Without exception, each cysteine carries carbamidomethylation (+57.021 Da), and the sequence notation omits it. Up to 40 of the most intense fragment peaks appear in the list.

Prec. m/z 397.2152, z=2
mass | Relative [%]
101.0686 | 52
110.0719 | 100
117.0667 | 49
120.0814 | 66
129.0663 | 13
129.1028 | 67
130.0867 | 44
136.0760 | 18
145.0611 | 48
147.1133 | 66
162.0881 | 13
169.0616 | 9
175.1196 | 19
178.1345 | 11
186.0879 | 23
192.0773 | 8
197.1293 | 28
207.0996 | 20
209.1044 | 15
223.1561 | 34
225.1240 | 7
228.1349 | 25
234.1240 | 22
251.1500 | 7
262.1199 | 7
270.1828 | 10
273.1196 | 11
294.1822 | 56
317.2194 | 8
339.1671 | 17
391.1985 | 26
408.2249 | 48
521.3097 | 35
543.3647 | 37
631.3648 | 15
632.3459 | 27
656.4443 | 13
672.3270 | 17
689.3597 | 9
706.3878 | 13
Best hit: SGQINFK (confident, 99%)
Modifications: none | Neutral mass: 792.416 Da
What each peak is:
117.0667 → a2+
120.0814 → imm. F
129.1028 → y1-H2O+
130.0867 → y1-NH3+
145.0611 → b2+
147.1133 → y1+
186.0879 → int. GQ
228.1349 → int. IN
234.1240 → int. NF-CO
262.1199 → int. NF
273.1196 → b3+
294.1822 → y2+
391.1985 → y3-NH3+
408.2249 → y3+
521.3097 → y4+
632.3459 → y5-NH3+
689.3597 → y6-NH3+
706.3878 → y6+

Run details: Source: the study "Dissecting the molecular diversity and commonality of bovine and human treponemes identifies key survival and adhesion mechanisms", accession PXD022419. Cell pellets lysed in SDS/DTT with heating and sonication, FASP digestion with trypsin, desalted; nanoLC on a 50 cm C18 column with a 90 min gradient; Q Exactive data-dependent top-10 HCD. The sample: organism: Treponema sp. T19; material: cell pellet. Digestion of the proteins employed trypsin. Instrument for these spectra: Q Exactive.